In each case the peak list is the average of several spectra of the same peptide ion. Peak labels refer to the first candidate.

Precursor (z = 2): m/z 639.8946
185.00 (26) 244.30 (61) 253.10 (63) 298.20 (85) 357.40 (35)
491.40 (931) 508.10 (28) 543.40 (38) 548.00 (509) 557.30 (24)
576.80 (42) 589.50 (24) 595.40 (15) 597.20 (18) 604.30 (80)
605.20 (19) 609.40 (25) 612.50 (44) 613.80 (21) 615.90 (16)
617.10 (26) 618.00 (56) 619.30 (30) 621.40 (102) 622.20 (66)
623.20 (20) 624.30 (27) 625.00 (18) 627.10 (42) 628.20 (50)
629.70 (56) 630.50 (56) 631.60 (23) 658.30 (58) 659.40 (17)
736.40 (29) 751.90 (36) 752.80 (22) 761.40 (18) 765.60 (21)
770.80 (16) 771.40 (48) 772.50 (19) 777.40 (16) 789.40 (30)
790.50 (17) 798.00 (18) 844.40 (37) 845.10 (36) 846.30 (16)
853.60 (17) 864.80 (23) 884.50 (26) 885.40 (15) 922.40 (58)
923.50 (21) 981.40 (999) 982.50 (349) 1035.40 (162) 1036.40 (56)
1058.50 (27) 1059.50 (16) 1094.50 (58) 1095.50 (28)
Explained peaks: 244.30 is y2+ +PK, 357.40 is y3+ +L, 543.40 is y4+ +W, 658.30 is y5+ +D, 771.40 is y6+ +L, 884.50 is y7+ +I, 981.40 is y8+ +P, 491.40 is y8++, 1094.50 is y9+ +L, 548.00 is y9++, 604.30 is y10++ +L, 185.00 is b2+ +AL, 298.20 is b3+ +L, 621.40 is b6+ +PIL, 736.40 is b7+ +D, 922.40 is b8+ +W, 1035.40 is b9+ +L, 659.40 is y5+ isotope, 772.50 is y6+ isotope, 885.40 is y7+ isotope, 923.50 is b8+ isotope, 982.50 is y8+ isotope, 1036.40 is b9+ isotope, 1095.50 is y9+ isotope
Proposed peptides: {"ALLPILDWLPK": 0.99}
Molecular formula: C64H103N13O14 | Explained intensity: 76% | Bonds covered: 9 of 10 | Protein match: Pendrin (Slc26a4, Q9R154) | Location: 67-77 | Taxon: Rattus norvegicus | Order not shown by the fragments: P10-K11

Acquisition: organism=Rattus norvegicus. Frag. method: CID. Fragment tolerance: 0.5 m/z.